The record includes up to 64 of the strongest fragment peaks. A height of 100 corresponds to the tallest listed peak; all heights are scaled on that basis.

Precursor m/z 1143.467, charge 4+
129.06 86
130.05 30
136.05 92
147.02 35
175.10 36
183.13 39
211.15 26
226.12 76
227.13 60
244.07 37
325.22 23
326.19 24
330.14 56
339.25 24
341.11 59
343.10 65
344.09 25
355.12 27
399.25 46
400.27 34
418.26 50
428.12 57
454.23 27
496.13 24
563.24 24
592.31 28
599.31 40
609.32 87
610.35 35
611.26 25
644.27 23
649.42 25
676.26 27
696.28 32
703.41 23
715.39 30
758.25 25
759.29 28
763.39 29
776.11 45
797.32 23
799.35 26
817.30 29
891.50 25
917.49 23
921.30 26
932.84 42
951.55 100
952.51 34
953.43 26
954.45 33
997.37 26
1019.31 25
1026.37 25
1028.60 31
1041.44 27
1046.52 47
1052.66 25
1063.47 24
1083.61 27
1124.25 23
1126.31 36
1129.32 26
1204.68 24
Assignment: not identified

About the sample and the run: The material is from Mus musculus. The instrument was Orbitrap Fusion Lumos. Fragments were measured at unit resolution, so match them within 0.5 m/z.